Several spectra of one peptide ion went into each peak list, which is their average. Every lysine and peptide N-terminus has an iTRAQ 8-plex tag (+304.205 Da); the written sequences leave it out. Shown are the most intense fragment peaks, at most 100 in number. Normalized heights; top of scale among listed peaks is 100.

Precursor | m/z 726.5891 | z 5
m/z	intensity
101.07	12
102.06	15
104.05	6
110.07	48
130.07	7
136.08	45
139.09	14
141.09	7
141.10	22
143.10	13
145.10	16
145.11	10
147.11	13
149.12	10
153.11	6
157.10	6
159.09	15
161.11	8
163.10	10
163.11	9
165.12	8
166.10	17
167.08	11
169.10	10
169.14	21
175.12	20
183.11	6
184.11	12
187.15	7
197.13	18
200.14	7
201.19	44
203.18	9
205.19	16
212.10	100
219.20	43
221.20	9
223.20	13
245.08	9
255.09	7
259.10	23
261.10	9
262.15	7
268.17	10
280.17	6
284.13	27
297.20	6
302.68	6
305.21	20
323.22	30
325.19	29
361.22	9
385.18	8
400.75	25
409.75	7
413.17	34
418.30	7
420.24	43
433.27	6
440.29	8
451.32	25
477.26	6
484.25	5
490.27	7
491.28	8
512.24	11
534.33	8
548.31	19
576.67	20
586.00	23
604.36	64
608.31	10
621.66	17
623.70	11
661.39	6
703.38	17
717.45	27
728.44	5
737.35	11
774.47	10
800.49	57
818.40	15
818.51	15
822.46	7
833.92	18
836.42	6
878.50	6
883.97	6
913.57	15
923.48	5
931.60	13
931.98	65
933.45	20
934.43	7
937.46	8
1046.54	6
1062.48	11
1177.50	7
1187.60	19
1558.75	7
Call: DIALTIPNLPADEVPVGKDEN[+0.9840]DNVEVSR [99%]
Theoretical neutral mass: 3627.9093 Da | Explained intensity: 36% | Bond coverage: 15 of 27 | Protein: Serine--tRNA ligase (serS, P0A8L1) | Organism: Escherichia coli | Residues whose order the peaks leave open: I2-A3, I6-L9, P10-V14, P15-V16, G17-K18, E20-N21, N23-V24
Fragment assignments:
ion	m/z
imm. E	102.06
y1+	175.12
y2+	262.15
int(PAD)	284.13
cleaved tag	305.21
int(IPN)	325.19
y3+	361.22
int(PADE)	413.17
b1+	420.24
y4+	490.27
int(PADEV)	512.24
b3+	604.36
int(PNLPAD)	608.31
y14+++	621.66
y6+	703.38
b4+	717.45
b5-H2O+	800.49
y7+	818.40
b5+	818.51
y12++	833.92
b6-H2O+	913.57
y14-NH3++	923.48
y14++	931.98
y9+	1062.48
y10+	1177.50
y19++	1187.60

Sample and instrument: Sampled organism(s): Escherichia coli. Fragmentation was carried out by HCD.